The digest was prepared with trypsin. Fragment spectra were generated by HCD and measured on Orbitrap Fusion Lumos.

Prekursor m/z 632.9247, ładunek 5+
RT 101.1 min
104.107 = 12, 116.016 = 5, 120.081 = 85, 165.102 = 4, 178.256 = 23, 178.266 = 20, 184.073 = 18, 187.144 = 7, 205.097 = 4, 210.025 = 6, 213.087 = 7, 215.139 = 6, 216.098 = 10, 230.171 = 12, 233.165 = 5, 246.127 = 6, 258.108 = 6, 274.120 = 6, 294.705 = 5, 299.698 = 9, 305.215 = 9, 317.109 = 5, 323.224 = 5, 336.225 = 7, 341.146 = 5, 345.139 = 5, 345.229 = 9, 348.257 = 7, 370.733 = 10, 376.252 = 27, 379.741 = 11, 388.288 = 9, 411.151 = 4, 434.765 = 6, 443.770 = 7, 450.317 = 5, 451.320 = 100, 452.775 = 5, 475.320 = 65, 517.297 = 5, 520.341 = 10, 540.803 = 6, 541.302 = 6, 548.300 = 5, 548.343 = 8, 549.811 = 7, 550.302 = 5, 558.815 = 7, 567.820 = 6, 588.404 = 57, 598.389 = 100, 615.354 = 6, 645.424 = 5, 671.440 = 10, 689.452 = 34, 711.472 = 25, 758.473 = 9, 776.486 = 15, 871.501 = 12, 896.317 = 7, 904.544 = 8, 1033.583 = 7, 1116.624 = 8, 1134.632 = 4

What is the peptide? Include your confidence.
[TMTpro]-AVLTSQETLFGGSDC[Carbamidomethyl]TGNFC[Carbamidomethyl]LFK[TMTpro]
Match confidence: 0.99

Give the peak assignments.
ion	m/z
Imm-F	120.08
LT-28 internal	187.14
FG internal	205.10
LT internal	215.14
SQ internal	216.10
C[Carbamidomethyl]L-28 internal	246.13
QE internal	258.11
C[Carbamidomethyl]L internal	274.12
y2^2	299.70
intact tag	305.22
GGSD internal	317.11
SQE internal	345.14
a1	348.26
b1	376.25
y1	451.32
b2	475.32
b3	588.40
y2	598.39
b4-18	671.44
b4	689.45
y3	711.47
b5-18	758.47
b5	776.49
y4	871.50
b6	904.54
b7	1033.58
b8-18	1116.62
b8	1134.63

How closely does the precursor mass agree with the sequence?
Since the calculated m/z is 632.9246, the error works out to +0.2 ppm.

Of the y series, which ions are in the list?
y1, y2, y3 and y4.